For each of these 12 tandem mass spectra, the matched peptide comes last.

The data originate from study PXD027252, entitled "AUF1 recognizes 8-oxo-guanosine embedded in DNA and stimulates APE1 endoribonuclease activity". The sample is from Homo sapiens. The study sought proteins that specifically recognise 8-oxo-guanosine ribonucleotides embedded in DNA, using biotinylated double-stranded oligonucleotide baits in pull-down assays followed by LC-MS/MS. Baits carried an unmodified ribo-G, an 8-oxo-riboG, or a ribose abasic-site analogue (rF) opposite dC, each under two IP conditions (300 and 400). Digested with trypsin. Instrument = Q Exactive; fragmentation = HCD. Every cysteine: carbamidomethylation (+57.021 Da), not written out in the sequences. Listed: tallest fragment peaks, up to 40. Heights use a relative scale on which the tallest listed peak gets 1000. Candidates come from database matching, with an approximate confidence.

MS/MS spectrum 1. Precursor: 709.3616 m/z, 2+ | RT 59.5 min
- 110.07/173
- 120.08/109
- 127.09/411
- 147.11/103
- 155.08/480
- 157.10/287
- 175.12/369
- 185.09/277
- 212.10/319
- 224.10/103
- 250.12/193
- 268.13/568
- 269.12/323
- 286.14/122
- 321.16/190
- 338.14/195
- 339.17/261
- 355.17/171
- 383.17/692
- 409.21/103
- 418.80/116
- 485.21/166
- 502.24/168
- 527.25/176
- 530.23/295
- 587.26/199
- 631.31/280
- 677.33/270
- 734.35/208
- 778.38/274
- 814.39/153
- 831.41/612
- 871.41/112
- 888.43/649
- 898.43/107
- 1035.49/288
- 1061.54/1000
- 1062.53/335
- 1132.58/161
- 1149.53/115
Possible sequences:
1) SPTAPSVFSPTGNR [90%]
Ions assigned:
175.12: y_1
631.31: y_6
778.38: y_7
1061.54: y_10
1132.58: y_11
185.09: b_2
286.14: b_3
527.25: y_5-17
268.13: b_3-18
339.17: b_4-18
157.10: a_2
120.08: imm(F)

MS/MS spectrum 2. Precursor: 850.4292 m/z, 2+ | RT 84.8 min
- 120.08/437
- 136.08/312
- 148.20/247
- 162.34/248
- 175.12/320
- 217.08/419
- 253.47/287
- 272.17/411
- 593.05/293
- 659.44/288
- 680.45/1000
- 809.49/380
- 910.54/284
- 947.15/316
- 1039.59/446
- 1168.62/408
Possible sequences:
1) SESDLEETEPVVIPR [99%]
Ions assigned:
175.12: y_1
272.17: y_2
680.45: y_6
809.49: y_7
910.54: y_8
1039.59: y_9
1168.62: y_10
217.08: b_2

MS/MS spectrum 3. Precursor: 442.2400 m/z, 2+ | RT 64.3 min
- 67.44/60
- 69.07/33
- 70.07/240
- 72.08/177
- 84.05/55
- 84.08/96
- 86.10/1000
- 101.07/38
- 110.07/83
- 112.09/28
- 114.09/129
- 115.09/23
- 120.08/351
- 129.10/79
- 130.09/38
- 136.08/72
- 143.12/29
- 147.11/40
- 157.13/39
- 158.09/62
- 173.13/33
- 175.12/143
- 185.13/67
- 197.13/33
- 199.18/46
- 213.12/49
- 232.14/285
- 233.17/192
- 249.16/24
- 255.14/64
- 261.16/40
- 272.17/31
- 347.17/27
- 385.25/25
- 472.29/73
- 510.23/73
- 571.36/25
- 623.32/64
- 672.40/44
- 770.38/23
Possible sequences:
1) IFIYDGR [99%]
Ions assigned:
175.12: y_1
232.14: y_2
347.17: y_3
510.23: y_4
623.32: y_5
770.38: y_6
261.16: b_2
158.09: y_1-17
233.17: a_2
86.10: imm(L/I)
112.09: imm(R-17)
120.08: imm(F)
136.08: imm(Y)

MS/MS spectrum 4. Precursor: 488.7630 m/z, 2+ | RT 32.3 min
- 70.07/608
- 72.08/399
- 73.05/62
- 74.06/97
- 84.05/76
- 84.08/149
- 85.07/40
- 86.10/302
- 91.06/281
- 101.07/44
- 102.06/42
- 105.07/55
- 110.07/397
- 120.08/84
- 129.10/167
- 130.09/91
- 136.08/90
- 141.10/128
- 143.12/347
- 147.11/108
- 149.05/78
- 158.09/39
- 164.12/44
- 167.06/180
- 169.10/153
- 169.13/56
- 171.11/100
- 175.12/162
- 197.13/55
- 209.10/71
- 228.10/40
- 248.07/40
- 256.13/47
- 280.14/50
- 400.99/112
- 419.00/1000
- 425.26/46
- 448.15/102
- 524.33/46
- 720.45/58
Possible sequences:
1) AVSCAEIVK [90%]
Ions assigned:
147.11: y_1
171.11: b_2
129.10: y_1-18
130.09: y_1-17
143.12: a_2
448.15: internal SCAE
72.08: imm(V)
84.05: imm(E-18)
84.08: imm(K-17)
86.10: imm(L/I)
102.06: imm(E)

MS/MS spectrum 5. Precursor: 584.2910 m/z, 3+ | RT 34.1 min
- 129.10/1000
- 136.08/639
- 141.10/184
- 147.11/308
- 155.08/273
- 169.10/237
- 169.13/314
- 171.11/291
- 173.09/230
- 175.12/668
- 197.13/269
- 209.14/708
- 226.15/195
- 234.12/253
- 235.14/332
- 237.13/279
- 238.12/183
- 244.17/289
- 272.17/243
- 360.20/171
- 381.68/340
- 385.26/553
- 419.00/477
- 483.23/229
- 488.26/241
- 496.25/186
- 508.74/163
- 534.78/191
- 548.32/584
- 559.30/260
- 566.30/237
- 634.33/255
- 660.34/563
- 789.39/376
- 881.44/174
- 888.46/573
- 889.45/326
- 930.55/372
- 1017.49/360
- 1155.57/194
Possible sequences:
1) TPGNNLHEVETAQGQR [99%]
Ions assigned:
175.12: y_1
360.20: y_3
488.26: y_4
559.30: y_5
660.34: y_6
789.39: y_7
888.46: y_8
1017.49: y_9
238.12: b_3-18
171.11: a_2
496.25: internal PGNNL

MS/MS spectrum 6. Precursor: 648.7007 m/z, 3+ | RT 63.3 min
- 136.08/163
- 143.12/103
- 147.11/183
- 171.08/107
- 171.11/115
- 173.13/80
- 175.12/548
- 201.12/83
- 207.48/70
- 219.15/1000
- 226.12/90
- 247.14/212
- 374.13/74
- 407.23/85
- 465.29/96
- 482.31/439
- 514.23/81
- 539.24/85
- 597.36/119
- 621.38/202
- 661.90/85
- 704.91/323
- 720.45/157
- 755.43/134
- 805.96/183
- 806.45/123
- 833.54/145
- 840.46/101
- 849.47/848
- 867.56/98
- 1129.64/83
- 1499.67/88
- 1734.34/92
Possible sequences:
1) FVSTTSQNTQLVRPPIR [90%]
Ions assigned:
175.12: y_1
482.31: y_4
597.36: y_10(2+)
704.91: y_12(2+)
755.43: y_13(2+)
805.96: y_14(2+)
849.47: y_15(2+)
247.14: b_2
465.29: y_4-17
621.38: y_5-17
720.45: y_6-17
833.54: y_7-17
840.46: y_15-18(2+)
219.15: a_2

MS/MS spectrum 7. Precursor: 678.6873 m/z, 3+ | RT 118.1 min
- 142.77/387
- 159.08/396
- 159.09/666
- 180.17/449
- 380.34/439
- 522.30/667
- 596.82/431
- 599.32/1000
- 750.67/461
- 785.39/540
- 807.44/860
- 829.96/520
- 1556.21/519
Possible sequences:
1) RAEEIWQQSVIGDYLAR [90%]
Ions assigned:
522.30: y_4
807.44: y_7
599.32: b_5
785.39: b_6
159.09: imm(W)

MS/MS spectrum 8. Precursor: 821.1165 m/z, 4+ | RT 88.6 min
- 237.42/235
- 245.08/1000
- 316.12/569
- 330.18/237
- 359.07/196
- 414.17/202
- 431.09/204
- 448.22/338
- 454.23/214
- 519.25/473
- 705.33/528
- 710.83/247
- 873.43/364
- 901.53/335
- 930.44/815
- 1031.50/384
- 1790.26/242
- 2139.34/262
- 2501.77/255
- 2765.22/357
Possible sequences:
1) DEALEDEDNKKDDGISFSNQTGPAWAGSER [90%]
Ions assigned:
448.22: y_4
519.25: y_5
705.33: y_6
873.43: y_8
930.44: y_9
1031.50: y_10
245.08: b_2
316.12: b_3

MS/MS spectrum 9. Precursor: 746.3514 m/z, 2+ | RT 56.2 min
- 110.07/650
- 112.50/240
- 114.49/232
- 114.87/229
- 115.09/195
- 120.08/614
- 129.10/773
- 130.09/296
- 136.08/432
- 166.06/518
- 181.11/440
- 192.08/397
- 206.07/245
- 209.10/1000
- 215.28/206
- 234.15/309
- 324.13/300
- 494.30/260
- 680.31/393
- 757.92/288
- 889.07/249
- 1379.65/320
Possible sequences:
1) AHDGAEVCSAIFSK [90%]
Ions assigned:
234.15: y_2
494.30: y_4
209.10: b_2
324.13: b_3
680.31: b_7
129.10: y_1-18
130.09: y_1-17
181.11: a_2
110.07: imm(H)
120.08: imm(F)

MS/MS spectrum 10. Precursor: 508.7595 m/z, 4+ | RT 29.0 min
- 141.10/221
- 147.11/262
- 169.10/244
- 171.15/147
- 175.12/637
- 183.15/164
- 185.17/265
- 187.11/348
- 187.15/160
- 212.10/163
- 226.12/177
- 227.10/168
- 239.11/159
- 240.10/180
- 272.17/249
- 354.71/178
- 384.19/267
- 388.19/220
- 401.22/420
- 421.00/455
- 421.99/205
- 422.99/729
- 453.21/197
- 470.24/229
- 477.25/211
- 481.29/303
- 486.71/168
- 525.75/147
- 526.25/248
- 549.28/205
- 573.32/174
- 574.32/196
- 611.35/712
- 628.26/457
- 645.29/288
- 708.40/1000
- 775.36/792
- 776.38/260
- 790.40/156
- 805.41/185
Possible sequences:
1) QNHHQPPTQQQPPLPER [90%]
Ions assigned:
175.12: y_1
401.22: y_3
611.35: y_5
708.40: y_6
354.71: y_6(2+)
384.19: y_3-17
628.26: b_5-17
525.75: b_9-18(2+)

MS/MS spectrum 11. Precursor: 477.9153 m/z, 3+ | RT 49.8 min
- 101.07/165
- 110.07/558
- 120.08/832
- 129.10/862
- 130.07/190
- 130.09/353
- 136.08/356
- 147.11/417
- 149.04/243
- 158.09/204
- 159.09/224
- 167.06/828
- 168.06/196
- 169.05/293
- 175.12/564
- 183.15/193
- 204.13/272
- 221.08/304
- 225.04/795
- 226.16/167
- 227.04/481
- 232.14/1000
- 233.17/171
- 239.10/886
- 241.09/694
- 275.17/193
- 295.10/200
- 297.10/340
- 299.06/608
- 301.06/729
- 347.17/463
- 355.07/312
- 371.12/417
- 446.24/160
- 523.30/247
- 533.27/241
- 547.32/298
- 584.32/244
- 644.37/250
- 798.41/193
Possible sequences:
1) KPWTAVDTSVDGR [99%]
Ions assigned:
175.12: y_1
232.14: y_2
347.17: y_3
446.24: y_4
533.27: y_5
226.16: b_2
584.32: b_5
798.41: b_7
158.09: y_1-17
159.09: imm(W)

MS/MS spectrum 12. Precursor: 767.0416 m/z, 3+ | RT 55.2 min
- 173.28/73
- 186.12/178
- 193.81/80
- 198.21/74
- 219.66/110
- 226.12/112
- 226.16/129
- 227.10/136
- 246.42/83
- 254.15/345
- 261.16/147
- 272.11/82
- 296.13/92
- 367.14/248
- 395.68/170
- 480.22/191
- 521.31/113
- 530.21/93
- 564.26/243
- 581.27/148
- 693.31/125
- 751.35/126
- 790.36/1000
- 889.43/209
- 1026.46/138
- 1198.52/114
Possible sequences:
1) NDHLTSTTSSPGVIVPESSENK [90%]
Ions assigned:
261.16: y_2
564.26: y_5
693.31: y_6
790.36: y_7
395.68: y_7(2+)
889.43: y_8
367.14: b_3
480.22: b_4
581.27: b_5
1198.52: b_12
751.35: b_7-18
1026.46: b_10-18
227.10: internal PE
254.15: internal PGV
530.21: internal PESSE